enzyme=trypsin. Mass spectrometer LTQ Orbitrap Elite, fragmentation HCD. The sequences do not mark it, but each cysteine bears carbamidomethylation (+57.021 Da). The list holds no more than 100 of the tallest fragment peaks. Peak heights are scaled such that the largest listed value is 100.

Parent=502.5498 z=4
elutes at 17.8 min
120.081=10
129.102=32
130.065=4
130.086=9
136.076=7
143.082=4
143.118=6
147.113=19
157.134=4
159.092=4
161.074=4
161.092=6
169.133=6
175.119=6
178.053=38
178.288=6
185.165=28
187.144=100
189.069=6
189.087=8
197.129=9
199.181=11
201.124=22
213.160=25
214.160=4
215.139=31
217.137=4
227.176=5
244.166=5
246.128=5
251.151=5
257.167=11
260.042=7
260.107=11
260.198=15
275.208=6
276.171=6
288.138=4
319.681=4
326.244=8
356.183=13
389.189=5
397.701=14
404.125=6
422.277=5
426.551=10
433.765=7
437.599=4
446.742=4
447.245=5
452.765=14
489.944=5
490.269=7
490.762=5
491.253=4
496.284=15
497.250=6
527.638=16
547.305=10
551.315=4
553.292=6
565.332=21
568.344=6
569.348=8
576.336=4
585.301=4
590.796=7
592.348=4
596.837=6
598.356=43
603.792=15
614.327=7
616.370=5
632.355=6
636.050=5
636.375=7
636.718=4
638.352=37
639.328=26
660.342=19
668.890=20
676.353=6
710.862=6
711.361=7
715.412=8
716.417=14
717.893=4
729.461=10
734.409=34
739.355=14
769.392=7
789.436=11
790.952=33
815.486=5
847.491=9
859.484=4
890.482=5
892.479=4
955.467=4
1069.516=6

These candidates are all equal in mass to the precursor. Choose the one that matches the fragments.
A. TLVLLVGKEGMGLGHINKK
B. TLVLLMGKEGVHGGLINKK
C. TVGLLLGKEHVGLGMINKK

Candidate B. Looking at matched b and y ions, we get 12 for A, 15 for B and 4 for C.

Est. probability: 0.99
Assigned peaks:
y1-H2O	129.102
y1-NH3	130.086
y1	147.113
a2	187.144
b2-H2O	197.129
b2	215.139
y2	275.208
internal-LVL	326.244
y8++	433.765
y14+++	489.944
y15+++	527.638
y16+++	565.332
y11++	576.336
y17+++	598.356
y18+++	636.050
y13++	668.890
y7	729.461
y14++	734.409
y15++	790.952
y16++	847.491